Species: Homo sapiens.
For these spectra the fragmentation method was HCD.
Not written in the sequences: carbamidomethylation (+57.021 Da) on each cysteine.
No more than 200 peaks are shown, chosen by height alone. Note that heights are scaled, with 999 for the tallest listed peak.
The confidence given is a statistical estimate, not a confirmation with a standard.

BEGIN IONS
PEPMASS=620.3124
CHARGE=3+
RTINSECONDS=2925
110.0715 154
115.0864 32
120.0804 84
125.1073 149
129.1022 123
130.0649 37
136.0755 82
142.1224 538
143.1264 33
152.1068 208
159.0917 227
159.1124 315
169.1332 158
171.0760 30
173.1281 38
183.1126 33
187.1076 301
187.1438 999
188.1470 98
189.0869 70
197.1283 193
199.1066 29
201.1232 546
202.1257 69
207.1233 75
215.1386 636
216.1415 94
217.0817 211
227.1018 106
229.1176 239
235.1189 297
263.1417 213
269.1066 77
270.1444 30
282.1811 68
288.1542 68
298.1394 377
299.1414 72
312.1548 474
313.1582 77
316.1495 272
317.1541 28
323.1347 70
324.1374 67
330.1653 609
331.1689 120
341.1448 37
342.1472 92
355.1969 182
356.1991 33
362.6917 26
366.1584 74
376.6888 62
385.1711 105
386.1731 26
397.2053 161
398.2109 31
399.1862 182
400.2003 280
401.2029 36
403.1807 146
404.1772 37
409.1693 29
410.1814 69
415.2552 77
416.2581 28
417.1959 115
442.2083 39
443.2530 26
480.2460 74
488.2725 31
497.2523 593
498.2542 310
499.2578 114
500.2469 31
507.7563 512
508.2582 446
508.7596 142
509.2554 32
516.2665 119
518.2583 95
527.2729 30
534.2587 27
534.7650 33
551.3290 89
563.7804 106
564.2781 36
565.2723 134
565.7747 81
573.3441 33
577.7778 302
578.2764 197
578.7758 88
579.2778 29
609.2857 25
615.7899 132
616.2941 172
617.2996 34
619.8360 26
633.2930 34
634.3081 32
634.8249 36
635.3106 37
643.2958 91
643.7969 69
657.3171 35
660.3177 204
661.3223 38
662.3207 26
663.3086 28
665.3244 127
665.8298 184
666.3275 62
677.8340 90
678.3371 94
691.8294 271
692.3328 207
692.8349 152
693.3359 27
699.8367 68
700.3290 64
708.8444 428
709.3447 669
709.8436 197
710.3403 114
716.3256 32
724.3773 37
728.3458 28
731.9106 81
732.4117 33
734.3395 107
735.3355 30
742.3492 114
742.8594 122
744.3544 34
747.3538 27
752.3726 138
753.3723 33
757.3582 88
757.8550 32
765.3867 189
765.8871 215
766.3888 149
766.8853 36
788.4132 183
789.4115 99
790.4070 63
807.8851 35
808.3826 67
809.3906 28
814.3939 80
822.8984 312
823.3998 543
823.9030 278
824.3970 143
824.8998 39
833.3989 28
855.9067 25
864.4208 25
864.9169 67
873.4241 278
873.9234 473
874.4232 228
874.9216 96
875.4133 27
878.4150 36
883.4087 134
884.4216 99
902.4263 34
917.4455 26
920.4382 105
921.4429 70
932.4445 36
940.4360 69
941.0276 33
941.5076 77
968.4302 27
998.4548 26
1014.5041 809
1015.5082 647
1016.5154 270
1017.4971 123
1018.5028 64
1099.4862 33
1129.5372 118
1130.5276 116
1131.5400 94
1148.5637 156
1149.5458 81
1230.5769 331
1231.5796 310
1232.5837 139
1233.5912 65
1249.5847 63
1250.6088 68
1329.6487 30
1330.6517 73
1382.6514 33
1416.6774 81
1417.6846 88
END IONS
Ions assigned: 263.14 (y2 +ML) | 400.20 (y3 +H) | 497.25 (y4 +P) | 660.32 (y5 +Y) | 788.41 (y6 +K) | 917.45 (y7 +E) | 1014.50 (y8 +P) | 507.76 (y8 2+) | 1129.54 (y9 +D) | 565.27 (y9 2+) | 1230.58 (y10 +T) | 615.79 (y10 2+) | 1329.65 (y11 +V) | 665.32 (y11 2+) | 1416.68 (y12 +S) | 708.84 (y12 2+) | 765.39 (y13 2+ +I) | 822.90 (y14 2+ +D) | 873.42 (y15 2+ +T) | 215.14 (b2 +LT) | 330.17 (b3 +D) | 443.25 (b4 +I) | 864.42 (b15 2+) | 699.84 (y12-H2O 2+) | 700.33 (y12-NH3 2+) | 814.39 (y14-NH3 2+) | 864.92 (y15-NH3 2+) | 197.13 (b2-H2O) | 312.15 (b3-H2O) | 855.91 (b15-NH3 2+) | 187.14 (a2) | 415.26 (a4) | 159.11 (internal SV-CO) | 173.13 (internal IS-CO) | 183.11 (internal IS-H2O) | 187.11 (internal SV) | 189.09 (internal TD-CO) | 199.11 (internal PE-CO) | 201.12 (internal IS) | 207.12 (internal PH-CO) | 217.08 (internal TD) | 227.10 (internal PE) | 229.12 (internal DI) | 235.12 (internal PH) | 269.11 (internal HM) | 270.14 (internal SVT-H2O) | 288.15 (internal SVT) | 298.14 (internal DIS-H2O) | 316.15 (internal DIS) | 355.20 (internal PEK) | 366.16 (internal PHM) | 403.18 (internal SVTD) | 417.20 (internal TDIS) | 518.26 (internal PEKY) | 752.37 (internal PEKYPH) | 110.07 (Imm-H) | 136.08 (Imm-Y) | 188.15 (a2 isotope) | 202.13 (internal IS isotope) | 216.14 (b2 isotope) | 299.14 (internal DIS-H2O isotope) | 313.16 (b3-H2O isotope) | 317.15 (internal DIS isotope) | 331.17 (b3 isotope) | 356.20 (internal PEK isotope) | 401.20 (y3 isotope) | 416.26 (a4 isotope) | 498.25 (y4 isotope) | 499.26 (y4 2nd isotope) | 508.26 (y8 2+ isotope) | 508.76 (y8 2+ 2nd isotope) | 565.77 (y9 2+ isotope) | 616.29 (y10 2+ isotope) | 661.32 (y5 isotope) | 662.32 (y5 2nd isotope) | 665.83 (y11 2+ isotope) | 666.33 (y11 2+ 2nd isotope) | 709.34 (y12 2+ isotope) | 709.84 (y12 2+ 2nd isotope) | 710.34 (y12 2+ 3rd isotope) | 753.37 (internal PEKYPH isotope) | 765.89 (y13 2+ isotope) | 766.39 (y13 2+ 2nd isotope) | 766.89 (y13 2+ 3rd isotope) | 789.41 (y6 isotope) | 823.40 (y14 2+ isotope) | 823.90 (y14 2+ 2nd isotope) | 873.92 (y15 2+ isotope) | 874.42 (y15 2+ 2nd isotope) | 874.92 (y15 2+ 3rd isotope) | 1015.51 (y8 isotope) | 1016.52 (y8 2nd isotope) | 1231.58 (y10 isotope) | 1232.58 (y10 2nd isotope) | 1233.59 (y10 3rd isotope) | 1417.68 (y12 isotope)
Suggested sequence: LTDISVTDPEKYPHML
Match probability: 99%
Not ruled out: none in contention
PTMs: none; Elemental formula: C83H131N19O27S; Calculated mass: 1857.9183 Da; Precursor mass error: -1.5 ppm; Explained intensity: 70%; Bond coverage: 15 of 15; Measured neutral mass: 1857.915 Da; Order not fixed by the main ion series: none